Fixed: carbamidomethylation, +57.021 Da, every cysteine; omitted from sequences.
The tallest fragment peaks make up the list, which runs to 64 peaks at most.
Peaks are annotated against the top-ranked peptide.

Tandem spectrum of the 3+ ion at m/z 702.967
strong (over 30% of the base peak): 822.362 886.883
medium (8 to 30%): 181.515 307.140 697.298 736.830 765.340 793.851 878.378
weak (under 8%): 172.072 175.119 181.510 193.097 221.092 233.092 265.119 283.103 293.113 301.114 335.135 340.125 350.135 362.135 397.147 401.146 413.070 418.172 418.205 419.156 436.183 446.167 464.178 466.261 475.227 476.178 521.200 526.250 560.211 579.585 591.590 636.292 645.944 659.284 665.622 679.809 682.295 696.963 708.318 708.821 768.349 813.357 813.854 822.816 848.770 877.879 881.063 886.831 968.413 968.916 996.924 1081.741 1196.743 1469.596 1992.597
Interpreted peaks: y1 +R at 175.119 | y4 +GGE at 418.205 | y5 +G at 475.227 | y10++ at 526.250 | y12++ +GY at 636.292 | y13++ +S at 679.809 | y14++ +G at 708.318 | y15++ +G at 736.830 | y16++ +G at 765.340 | y17++ +G at 793.851 | y18++ +G at 822.362 | y19++ +E at 886.883 | y20++ +Y at 968.413 | y20+++ at 645.944 | y21++ +G at 996.924 | b3 +GGG at 172.072 | b4 +Y at 335.135 | b5 +E at 464.178 | b6 +G at 521.200 | b17 at 1469.596 | y18-H2O++ at 813.357 | y18-NH3++ at 813.854 | y19-H2O++ at 877.879 | b5-H2O at 446.167 | b7-H2O at 560.211 | a4 at 307.140 | a5 at 436.183 | precursor-H2O+++ at 696.963 | precursor-NH3+++ at 697.298 | int. GY-CO at 193.097 | int. GY at 221.092 | int. YE-CO at 265.119 | int. YE at 293.113 | int. EGGG at 301.114 | int. GYE at 350.135 | y14++ 13C at 708.821 | y19-H2O++ 13C at 878.378
Ranking: {"GGGYEGGGGGSGYREGAYGGGER": 0.99}
Modified residues: none
Calculated mass: 2105.8787 Da
Share of listed intensity explained: 86%
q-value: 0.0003
Stretches of unproven order: G12-Y13, R14-A17, G20-E22

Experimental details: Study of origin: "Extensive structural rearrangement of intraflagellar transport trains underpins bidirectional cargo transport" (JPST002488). This one is from Chlamydomonas reinhardtii. The study determines the structure of retrograde intraflagellar transport trains in Chlamydomonas cilia using cryo-electron tomography and in situ cross-linking mass spectrometry. Cilia from a temperature-sensitive dynein-2 mutant, shifted to the restrictive temperature to enrich retrograde trains, were cross-linked with DSSO during deciliation. Size-exclusion fractions of the digest were analysed by LC-MS in two independent preparations. Experimental condition: strain: CC-4422 (dhc1b-3, mt+); genotype: dhc1b-3 temperature-sensitive dynein-2 heavy chain mutant; material: cilia; treatment: 34 °C for 10 hours, in situ DSSO cross-linking; medium: Tris-acetate-phosphate (TAP); extract: DSSO cross-linked peptides, size exclusion chromatography fraction; fraction: SEC B12. Proteolysis was carried out with trypsin. The measurements were made on Orbitrap Eclipse.